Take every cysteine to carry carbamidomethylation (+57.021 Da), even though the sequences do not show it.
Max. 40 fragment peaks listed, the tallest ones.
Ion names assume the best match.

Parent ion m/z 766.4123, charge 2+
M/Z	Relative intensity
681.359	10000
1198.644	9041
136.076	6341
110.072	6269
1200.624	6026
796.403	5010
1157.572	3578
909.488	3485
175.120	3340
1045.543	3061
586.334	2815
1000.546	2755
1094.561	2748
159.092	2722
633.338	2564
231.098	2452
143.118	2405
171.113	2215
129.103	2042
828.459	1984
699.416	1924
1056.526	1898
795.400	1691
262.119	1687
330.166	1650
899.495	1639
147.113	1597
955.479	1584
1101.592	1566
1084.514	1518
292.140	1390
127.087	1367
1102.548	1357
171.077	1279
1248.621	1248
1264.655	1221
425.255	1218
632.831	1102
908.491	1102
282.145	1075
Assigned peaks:
175.120 y(1)
586.334 y(6)
699.416 y(7)
828.459 y(8)
899.495 y(9)
1000.546 y(10)
1101.592 y(11)
1198.644 y(12)
681.359 y(13)++
171.113 b(2)
143.118 a(2)
136.076 imm. Y
Putative peptide: GIYPTTAEIGGTPVR (almost certain, 99%)
Mods: none; Explained intensity: 42%; Bonds covered: 9 of 14; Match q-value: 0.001; Species: Streptomyces rimosus; Neutral mass: 1530.810 Da

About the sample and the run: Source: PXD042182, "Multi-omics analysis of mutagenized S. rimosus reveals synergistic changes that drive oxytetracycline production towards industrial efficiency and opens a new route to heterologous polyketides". Source species: Streptomyces rimosus subsp. rimosus. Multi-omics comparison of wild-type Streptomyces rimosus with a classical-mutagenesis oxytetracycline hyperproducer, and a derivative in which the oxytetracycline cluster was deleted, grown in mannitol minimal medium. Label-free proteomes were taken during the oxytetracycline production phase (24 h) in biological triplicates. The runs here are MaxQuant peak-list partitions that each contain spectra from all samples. The sample: material: cells. Proteolytic enzyme: trypsin. The peptides were measured on Q Exactive HF. Fragments with a clear isotope pattern were recalculated as singly charged ions.